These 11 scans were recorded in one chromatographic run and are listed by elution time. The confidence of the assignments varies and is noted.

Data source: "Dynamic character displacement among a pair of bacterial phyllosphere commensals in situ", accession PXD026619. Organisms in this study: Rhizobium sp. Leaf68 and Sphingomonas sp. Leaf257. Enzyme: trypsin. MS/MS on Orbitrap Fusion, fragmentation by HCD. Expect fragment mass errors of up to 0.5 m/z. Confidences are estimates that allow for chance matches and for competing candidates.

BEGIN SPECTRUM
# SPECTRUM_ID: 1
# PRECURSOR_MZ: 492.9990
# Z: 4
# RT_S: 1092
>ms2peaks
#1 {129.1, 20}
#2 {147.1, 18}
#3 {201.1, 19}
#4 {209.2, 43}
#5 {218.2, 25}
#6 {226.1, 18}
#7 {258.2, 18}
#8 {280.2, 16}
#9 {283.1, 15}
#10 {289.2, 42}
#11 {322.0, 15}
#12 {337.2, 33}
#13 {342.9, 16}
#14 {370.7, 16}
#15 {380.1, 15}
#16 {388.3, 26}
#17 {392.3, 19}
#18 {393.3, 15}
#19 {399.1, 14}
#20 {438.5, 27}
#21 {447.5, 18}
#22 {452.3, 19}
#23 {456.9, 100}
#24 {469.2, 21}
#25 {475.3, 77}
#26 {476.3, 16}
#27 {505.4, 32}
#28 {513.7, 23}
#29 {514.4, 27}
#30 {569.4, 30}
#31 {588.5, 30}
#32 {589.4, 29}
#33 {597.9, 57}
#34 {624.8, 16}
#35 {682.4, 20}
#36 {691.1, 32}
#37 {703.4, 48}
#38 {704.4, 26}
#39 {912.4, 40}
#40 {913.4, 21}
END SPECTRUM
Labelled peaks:
147.1  y1 +K
218.2  y2 +A
289.2  y3 +A
388.3  y4 +V
475.3  y5 +S
588.5  y6 +L
703.4  y7 +D
209.2  b2 +AH
280.2  b3 +A
392.3  b7²⁺
912.4  b8 +E
456.9  b8²⁺
505.4  b9²⁺ +P
337.2  b9³⁺
569.4  b10²⁺ +Q
380.1  b10³⁺
597.9  b11²⁺ +G
691.1  b13²⁺ +AD
129.1  y1-H2O
201.1  y2-NH3
476.3  y5 iso1
704.4  y7 iso1
913.4  b8 iso1
Candidate sequences:
* AHAHTHQEPQGADLSVAAK selected as M+1 (prob. 0.99)
Share of listed intensity explained: 71%; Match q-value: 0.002

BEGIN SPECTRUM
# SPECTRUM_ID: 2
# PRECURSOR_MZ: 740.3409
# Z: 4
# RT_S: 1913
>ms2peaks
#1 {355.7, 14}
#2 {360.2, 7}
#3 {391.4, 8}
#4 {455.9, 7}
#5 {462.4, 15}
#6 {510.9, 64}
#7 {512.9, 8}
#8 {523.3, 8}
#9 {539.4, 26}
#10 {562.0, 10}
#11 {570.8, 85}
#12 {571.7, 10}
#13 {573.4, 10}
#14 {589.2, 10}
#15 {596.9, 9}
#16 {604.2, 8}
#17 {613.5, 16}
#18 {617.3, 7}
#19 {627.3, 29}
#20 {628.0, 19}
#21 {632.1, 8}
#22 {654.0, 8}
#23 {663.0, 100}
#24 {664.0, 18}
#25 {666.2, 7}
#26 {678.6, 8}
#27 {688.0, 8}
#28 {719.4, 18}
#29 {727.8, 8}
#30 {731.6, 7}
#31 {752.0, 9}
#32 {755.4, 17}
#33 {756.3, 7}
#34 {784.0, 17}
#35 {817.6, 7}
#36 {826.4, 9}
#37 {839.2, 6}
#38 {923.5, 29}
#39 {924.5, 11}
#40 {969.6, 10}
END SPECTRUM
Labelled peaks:
360.2  y4
755.4  y9
826.4  y10 +A
923.5  y11 +P
462.4  y11²⁺
510.9  y12²⁺ +P
596.9  y14²⁺ +DG
817.6  y18²⁺
573.4  b5
355.7  b6²⁺ +H
391.4  b7²⁺ +A
455.9  b8²⁺ +E
570.8  b10²⁺ +DD
627.3  b11²⁺ +I
663.0  b12²⁺ +A
719.4  b13²⁺ +I
784.0  b14²⁺ +E
969.6  b18²⁺
752.0  y17-H2O²⁺
539.4  y13²⁺ or y18-H2O³⁺
756.3  y9 iso1
924.5  y11 iso1
Candidate sequences:
* RTEADHAEDDIAIEQADGPPAGGSGHGGAR selected as M+1 (prob. 0.99)
Share of listed intensity explained: 74%; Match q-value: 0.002

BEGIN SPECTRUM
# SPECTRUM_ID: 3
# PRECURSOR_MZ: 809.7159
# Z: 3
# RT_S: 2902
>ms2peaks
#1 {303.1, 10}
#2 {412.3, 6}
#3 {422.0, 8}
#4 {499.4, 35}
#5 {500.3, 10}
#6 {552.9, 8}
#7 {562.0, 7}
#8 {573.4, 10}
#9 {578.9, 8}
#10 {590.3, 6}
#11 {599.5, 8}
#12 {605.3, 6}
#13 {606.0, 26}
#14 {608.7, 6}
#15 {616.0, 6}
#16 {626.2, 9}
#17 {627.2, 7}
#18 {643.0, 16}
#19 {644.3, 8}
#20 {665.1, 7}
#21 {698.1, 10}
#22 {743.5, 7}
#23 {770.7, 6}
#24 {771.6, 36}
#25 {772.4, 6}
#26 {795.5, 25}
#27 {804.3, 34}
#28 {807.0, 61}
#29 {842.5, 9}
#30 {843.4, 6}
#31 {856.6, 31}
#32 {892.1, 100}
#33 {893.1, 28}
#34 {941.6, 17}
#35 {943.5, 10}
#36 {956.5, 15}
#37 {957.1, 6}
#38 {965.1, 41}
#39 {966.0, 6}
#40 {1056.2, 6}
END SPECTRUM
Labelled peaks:
842.5  y8
422.0  y8²⁺
578.9  y11²⁺ +AQD
643.0  y13²⁺ +GA
807.0  y17²⁺
856.6  y18²⁺ +V
892.1  y19²⁺ +A
941.6  y20²⁺ +V
1056.2  y22²⁺ +N(+0.98)N
626.2  b6-H2O
771.6  y7 or y16²⁺
843.4  y8 iso1
Candidate sequences:
* ADEN(+0.98)NVAVAGAEGAAQDATQGRGPR selected as M+1 (prob. 0.40)
* ADENN(+0.98)VAVAGAEGAAQDATQGRGPR selected as M+1 (prob. 0.40)

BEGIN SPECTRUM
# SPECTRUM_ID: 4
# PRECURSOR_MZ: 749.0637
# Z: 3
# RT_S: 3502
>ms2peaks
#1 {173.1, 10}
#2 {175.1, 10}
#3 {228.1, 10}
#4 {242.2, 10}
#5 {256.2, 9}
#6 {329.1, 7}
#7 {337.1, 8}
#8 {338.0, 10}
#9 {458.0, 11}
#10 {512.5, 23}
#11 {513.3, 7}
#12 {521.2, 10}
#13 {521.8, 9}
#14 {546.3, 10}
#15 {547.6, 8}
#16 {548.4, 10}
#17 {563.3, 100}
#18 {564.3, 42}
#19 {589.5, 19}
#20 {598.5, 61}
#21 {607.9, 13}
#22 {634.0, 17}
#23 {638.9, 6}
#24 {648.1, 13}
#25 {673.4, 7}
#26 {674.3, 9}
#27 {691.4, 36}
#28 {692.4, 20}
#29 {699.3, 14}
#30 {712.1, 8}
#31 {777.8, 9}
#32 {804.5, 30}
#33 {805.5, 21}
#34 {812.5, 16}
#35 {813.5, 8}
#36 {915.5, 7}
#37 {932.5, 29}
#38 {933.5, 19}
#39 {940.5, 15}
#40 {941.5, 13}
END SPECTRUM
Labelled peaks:
175.1  y1 +R
563.3  y4 +PQY
691.4  y5 +Q
804.5  y6 +L
932.5  y7 +Q
242.2  b3 +AGI
699.3  b7
812.5  b8 +I
940.5  b9 +Q
521.2  b10²⁺ +T
777.8  b15²⁺
546.3  y4-NH3
673.4  y5-H2O
674.3  y5-NH3
915.5  y7-NH3
512.5  b10-H2O²⁺
598.5  b12-H2O²⁺
648.1  b13-H2O²⁺
712.1  b14-H2O²⁺
564.3  y4 iso1
692.4  y5 iso1
813.5  b8 iso1
933.5  y7 iso1
Candidate sequences:
* AGIADRDIQTATVQLQPQYR selected as M+1 (prob. 0.99)
Share of listed intensity explained: 73%; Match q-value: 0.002

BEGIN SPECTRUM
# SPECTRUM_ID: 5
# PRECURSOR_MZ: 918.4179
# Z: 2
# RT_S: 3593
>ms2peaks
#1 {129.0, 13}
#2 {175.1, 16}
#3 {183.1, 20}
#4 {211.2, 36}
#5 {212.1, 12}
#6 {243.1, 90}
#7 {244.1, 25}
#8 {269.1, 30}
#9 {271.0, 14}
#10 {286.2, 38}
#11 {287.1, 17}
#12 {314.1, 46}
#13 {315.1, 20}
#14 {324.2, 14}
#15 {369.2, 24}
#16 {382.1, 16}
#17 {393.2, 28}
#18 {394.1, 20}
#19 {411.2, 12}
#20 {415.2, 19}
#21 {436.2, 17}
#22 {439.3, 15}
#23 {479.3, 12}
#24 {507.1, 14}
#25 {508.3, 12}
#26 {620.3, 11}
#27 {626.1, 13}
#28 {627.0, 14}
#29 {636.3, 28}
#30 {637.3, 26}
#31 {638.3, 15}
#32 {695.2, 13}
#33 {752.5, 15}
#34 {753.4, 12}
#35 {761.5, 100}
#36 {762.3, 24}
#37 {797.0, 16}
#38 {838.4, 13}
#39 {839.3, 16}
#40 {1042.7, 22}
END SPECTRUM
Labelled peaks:
175.1  y1 +R
636.3  y6
838.4  y8 +SD
129.0  b2 +AG
243.1  b3 +N
314.1  b4 +A
411.2  b5 +P
752.5  b8 +LID
620.3  b7-NH3
286.2  a4
393.2  y3 or b5-H2O
Candidate sequences:
* AGNAPLIDDESDGADAFR selected as M+2 (prob. 0.98)
Share of listed intensity explained: 34%

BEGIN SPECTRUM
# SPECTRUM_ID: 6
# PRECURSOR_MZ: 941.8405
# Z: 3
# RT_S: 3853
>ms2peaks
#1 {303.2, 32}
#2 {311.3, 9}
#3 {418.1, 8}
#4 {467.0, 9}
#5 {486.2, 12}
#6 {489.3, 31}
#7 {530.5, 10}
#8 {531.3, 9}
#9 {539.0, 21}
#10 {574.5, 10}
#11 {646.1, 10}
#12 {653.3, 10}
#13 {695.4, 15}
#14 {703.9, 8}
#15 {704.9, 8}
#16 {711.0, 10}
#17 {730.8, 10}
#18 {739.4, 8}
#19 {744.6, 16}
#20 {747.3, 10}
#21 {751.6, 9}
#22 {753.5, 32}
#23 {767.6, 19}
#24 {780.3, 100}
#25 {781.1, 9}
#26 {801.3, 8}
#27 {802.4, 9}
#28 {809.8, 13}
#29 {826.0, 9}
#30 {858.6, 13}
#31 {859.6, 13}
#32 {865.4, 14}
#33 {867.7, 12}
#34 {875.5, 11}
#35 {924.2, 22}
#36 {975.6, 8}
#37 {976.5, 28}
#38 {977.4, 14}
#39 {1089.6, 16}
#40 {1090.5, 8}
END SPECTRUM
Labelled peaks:
303.2  y2 +QR
418.1  y3 +D
531.3  y4 +I
747.3  y6 +TD
875.5  y7 +Q
976.5  y8 +T
1089.6  y9 +L
695.4  b6
653.3  b12²⁺
767.6  b14²⁺ +ND
867.7  b16²⁺ +TV
924.2  b17²⁺ +L
858.6  b16-H2O²⁺
977.4  y8 iso1
1090.5  y9 iso1
Candidate sequences:
* LDPNVRKPTAIVNDTVLTQTDIDQR selected as M+1 (prob. 0.99)
Share of listed intensity explained: 37%; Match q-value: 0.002

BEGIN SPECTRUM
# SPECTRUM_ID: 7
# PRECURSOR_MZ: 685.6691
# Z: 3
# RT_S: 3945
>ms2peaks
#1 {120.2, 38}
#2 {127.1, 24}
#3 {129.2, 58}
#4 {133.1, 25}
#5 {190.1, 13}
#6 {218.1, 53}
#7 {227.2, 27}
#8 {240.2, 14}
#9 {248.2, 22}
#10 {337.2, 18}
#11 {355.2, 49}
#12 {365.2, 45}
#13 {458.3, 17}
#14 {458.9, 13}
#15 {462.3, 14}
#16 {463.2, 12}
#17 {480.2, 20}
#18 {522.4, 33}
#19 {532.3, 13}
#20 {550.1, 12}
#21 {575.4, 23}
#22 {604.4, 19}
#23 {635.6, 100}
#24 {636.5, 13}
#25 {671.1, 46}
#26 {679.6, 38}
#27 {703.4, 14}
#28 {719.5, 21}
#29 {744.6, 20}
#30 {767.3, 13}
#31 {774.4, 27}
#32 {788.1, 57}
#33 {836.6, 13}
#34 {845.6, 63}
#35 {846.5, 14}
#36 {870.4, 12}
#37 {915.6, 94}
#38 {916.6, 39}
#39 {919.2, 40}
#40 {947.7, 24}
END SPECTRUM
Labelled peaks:
248.2  y2 +TK
462.3  y4 +TL
604.4  y6 +AA
719.5  y7 +D
915.6  y9 +PV
458.3  y9²⁺
522.4  y10²⁺ +K
635.6  y12²⁺ +PE
671.1  y13²⁺ +A
744.6  y14²⁺ +F
788.1  y15²⁺ +S
845.6  y16²⁺ +D
919.2  y17²⁺ +F
947.7  y18²⁺ +G
218.1  b2 +C(+57.02)G
365.2  b3 +F
480.2  b4 +D
129.2  y1-H2O
836.6  y16-H2O²⁺
767.3  b7-H2O
133.1  a1
190.1  a2
337.2  a3
679.6  precursor-H2O³⁺
120.2  F immonium
916.6  y9 iso1
Candidate sequences:
* C(+57.02)GFDSFAPEKPVDAATLTK selected as M+1 (prob. 0.99)
Share of listed intensity explained: 78%; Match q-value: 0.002

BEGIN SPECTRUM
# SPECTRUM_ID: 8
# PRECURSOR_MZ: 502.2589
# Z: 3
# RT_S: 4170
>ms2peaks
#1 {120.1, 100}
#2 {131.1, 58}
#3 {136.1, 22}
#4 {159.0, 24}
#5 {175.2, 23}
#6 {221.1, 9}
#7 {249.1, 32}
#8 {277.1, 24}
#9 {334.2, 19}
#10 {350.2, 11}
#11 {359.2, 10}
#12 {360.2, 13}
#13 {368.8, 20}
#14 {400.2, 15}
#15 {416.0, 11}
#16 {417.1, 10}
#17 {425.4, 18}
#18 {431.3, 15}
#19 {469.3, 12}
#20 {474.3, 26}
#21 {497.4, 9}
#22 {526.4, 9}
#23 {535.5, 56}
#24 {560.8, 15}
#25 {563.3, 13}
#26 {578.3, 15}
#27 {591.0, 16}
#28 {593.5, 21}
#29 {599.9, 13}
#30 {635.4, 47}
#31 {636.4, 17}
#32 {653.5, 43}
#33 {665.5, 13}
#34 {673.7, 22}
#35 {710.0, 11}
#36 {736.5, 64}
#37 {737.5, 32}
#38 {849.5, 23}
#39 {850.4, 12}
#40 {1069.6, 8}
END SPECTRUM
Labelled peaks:
175.2  y1 +R
360.2  y3 +GK
431.3  y4 +A
578.3  y5 +F
635.4  y6 +G
736.5  y7 +T
368.8  y7²⁺
849.5  y8 +L
425.4  y8²⁺
1069.6  y10 +GY
535.5  y10²⁺
599.9  y11²⁺ +E
400.2  y11³⁺
673.7  y12²⁺ +F
159.0  b2 +SA
665.5  b13²⁺
526.4  y10-H2O²⁺
591.0  y11-H2O²⁺
474.3  b5-H2O
131.1  a2
120.1  F immonium
136.1  Y immonium
636.4  y6 iso1
737.5  y7 iso1
850.4  y8 iso1
Candidate sequences:
* SAFEGYLTGFAGKR selected as M+1 (prob. 0.99)
Share of listed intensity explained: 73%; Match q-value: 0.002

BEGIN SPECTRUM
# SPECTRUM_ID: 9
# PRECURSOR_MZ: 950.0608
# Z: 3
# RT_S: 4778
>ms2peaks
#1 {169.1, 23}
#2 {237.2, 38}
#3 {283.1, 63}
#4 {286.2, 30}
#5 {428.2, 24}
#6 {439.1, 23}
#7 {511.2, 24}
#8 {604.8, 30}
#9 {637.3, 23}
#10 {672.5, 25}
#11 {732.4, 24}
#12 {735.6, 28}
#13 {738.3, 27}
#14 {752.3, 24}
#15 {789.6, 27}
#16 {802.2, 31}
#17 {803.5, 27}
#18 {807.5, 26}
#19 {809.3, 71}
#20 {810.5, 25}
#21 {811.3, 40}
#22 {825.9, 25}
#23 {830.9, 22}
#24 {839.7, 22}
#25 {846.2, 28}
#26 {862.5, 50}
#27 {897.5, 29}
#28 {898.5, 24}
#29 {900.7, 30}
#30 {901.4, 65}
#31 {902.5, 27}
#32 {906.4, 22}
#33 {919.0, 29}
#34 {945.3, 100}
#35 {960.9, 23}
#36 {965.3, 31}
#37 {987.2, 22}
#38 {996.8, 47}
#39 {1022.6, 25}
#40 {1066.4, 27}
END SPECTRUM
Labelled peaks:
752.3  y6
809.3  y7 +G
1066.4  y10 +SAV
802.2  b7
965.3  b8 +Y
439.1  b4-H2O
811.3  y15²⁺ or b14²⁺
Candidate sequences:
* HDGFQC(+57.02)GYC(+57.02)TPGQIC(+57.02)SAVGMMDEVK selected as M+1 (prob. 0.90)
Share of listed intensity explained: 19%; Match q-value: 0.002

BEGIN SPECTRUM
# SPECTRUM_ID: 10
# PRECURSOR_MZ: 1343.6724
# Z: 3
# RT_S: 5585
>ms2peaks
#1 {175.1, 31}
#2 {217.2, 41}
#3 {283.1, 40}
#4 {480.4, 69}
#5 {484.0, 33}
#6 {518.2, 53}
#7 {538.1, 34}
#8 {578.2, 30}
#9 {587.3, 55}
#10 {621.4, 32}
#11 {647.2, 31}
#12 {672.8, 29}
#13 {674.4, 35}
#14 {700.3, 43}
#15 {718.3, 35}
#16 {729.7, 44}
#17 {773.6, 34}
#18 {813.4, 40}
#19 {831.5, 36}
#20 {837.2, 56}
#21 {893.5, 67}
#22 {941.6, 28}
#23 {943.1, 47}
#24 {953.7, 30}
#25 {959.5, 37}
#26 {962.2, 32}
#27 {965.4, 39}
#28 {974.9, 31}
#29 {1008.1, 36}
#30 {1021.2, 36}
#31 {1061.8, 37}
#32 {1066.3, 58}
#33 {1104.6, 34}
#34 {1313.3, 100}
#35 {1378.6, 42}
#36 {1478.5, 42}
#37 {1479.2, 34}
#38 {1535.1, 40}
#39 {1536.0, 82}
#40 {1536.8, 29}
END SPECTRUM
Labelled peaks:
175.1  y1 +R
773.6  y6
587.3  y10²⁺
672.8  y12²⁺ +VA
893.5  y16²⁺
1378.6  y26²⁺
1478.5  y28²⁺ +EA
1104.6  y31³⁺ +LKN
518.2  b5
647.2  b6 +E
718.3  b7 +A
831.5  b8 +L
1008.1  b20²⁺
1479.2  b29²⁺
480.4  b9²⁺ or y8²⁺
941.6  y8-H2O or b9-H2O
943.1  y27³⁺ or y17²⁺
959.5  y8 or b9
1535.1  y29²⁺ or b30²⁺
Candidate sequences:
* TSDDVEALKNEAMPQGGTVAEVLTNNVATIGENQSLRR selected as M+1 (prob. 0.70)
* TSDDVEALKNEAMPQGGTVAEVLTN(+0.98)NVATIGENQSLRR (prob. 0.05)
* TSDDVEALKNEAMPQGGTVAEVLTNN(+0.98)VATIGENQSLRR (prob. 0.05)
The extra dalton could be deamidation or an isotope peak.

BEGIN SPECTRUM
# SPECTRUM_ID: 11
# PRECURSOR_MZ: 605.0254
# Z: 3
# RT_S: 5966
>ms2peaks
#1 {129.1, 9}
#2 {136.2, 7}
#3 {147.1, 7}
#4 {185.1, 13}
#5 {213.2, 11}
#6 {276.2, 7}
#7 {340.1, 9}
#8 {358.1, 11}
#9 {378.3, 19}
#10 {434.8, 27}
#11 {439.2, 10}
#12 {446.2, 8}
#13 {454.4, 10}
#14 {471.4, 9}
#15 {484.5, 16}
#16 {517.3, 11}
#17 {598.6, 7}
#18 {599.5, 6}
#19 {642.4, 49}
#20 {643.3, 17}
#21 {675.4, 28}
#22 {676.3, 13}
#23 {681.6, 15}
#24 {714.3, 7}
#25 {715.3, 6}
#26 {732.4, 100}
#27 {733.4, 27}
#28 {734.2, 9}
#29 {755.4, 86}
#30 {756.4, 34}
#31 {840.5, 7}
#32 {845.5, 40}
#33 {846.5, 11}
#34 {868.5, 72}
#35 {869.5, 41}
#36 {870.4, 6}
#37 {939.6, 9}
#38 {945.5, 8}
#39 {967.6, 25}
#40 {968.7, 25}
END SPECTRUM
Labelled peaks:
147.1  y1 +K
276.2  y2 +E
446.2  y4 +AV
517.3  y5 +A
675.4  y7 +GT
732.4  y8 +G
845.5  y9 +L
642.4  b6
755.4  b7 +L
378.3  b7²⁺
868.5  b8 +I
434.8  b8²⁺
967.6  b9 +V
484.5  b9²⁺
714.3  y8-H2O
439.2  b4-NH3
840.5  a8
129.1  a1 or y1-H2O
598.6  precursor-H2O³⁺
676.3  y7 iso1
733.4  y8 iso1
756.4  b7 iso1
846.5  y9 iso1
869.5  b8 iso1
Candidate sequences:
* RVSLADLIVLGGTAAVEK selected as M+1 (prob. 0.99)
Share of listed intensity explained: 79%; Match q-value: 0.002